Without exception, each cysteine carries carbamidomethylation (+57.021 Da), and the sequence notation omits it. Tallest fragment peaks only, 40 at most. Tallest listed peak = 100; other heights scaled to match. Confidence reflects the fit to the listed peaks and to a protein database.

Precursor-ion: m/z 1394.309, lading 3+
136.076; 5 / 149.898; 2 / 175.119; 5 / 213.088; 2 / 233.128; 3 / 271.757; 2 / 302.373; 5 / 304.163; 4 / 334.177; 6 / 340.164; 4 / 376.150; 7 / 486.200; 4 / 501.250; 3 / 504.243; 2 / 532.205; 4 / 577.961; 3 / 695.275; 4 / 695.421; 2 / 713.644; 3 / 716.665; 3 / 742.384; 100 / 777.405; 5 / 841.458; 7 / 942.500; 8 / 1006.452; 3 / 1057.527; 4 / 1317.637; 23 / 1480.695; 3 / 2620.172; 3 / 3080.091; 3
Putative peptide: VAYISGWACSSTLVGSTNEVSPDFGDYPYDTVPNQVER (0.90)
PTMs: only the fixed ones; Formula: C184H270N46O64S; Matched intensity: 82%; Bond coverage: 11 of 37; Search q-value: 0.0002; Protein: Mitochondrial 2-methylisocitrate lyase ICL2 (ICL2, Q12031); Protein positions: 130-167; Organism: Saccharomyces cerevisiae; Precursor neutral mass: 4179.905 Da; Residues whose order the peaks leave open: V1-Y3, I4-W7, A8-S21, P22-D26, P28-Y29, P33-V36
Annotated peaks:
mz,ion
175.12,y1+
304.16,y2+
742.38,y6+
841.46,y7+
942.50,y8+
1057.53,y9+
1317.64,y11+
1480.70,y12+
1006.45,y17++
334.18,b3+
777.41,b7+
213.09,internal-PD
340.16,internal-PNQ
376.15,internal-DYP
532.21,internal-PDFGD
136.08,immonium Y

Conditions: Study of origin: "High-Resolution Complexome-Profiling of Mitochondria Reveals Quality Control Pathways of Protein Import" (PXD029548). Source organism: Saccharomyces cerevisiae. The sample: material: isolated mitochondria; extract: digitonin-solubilised protein complexes, blue native gel slice; fraction: gel slice 113. Enzymatic digestion was performed using trypsin. Instrument = Orbitrap Exploris 480.